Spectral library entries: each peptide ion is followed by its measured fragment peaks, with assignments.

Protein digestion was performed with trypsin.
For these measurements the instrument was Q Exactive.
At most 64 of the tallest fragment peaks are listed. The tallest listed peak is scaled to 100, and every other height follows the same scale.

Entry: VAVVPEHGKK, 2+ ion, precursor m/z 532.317
120.0811 (Intensität 7)
129.1024 (Intensität 35) y1-H2O
130.0864 (Intensität 9) y1-NH3
136.0758 (Intensität 11)
138.0661 (Intensität 3)
143.1181 (Intensität 51) a2
147.1132 (Intensität 14) y1
155.1181 (Intensität 3)
158.0925 (Intensität 3)
169.0975 (Intensität 1)
171.1131 (Intensität 99) b2
171.1492 (Intensität 21) int VV-CO
175.1192 (Intensität 14)
186.1240 (Intensität 6) int GK
195.0879 (Intensität 9) int HG
199.1077 (Intensität 3) int PE-CO
199.1443 (Intensität 6) int VV
225.1600 (Intensität 25)
227.1028 (Intensität 4) int PE
240.1337 (Intensität 2)
249.0978 (Intensität 3) int EH-H2O
267.1096 (Intensität 4) int EH
270.1814 (Intensität 56) b3
275.2085 (Intensität 4) y2
295.1036 (Intensität 3)
305.1719 (Intensität 2)
323.1824 (Intensität 19) int HGK
332.2299 (Intensität 8) y3
338.1834 (Intensität 9)
341.1914 (Intensität 4)
341.2551 (Intensität 3)
346.1525 (Intensität 3) int PEH-H2O
347.6723 (Intensität 2)
348.1995 (Intensität 14) y6^2+
352.1251 (Intensität 15)
364.1623 (Intensität 17) int PEH
397.7299 (Intensität 4) y7^2+
421.1847 (Intensität 7) int PEHG
434.2352 (Intensität 3)
451.2809 (Intensität 5) y4-H2O
452.2257 (Intensität 2) int EHGK
462.2100 (Intensität 3)
463.2356 (Intensität 2)
468.2898 (Intensität 2)
469.2884 (Intensität 32) y4
549.2792 (Intensität 23) int PEHGK
557.2809 (Intensität 7)
558.2795 (Intensität 7)
567.2906 (Intensität 7)
580.3261 (Intensität 2) y5-H2O
598.3316 (Intensität 7) y5
608.3141 (Intensität 4)
616.3563 (Intensität 1)
648.3494 (Intensität 4)
659.3622 (Intensität 4)
676.3295 (Intensität 3)
677.3794 (Intensität 9) y6-H2O
695.3842 (Intensität 100) y6
721.3414 (Intensität 3)
747.4071 (Intensität 2)
776.4415 (Intensität 4) y7-H2O
794.4519 (Intensität 26) y7
893.5200 (Intensität 12) y8
964.5590 (Intensität 8) y9
Estimated probability: 99%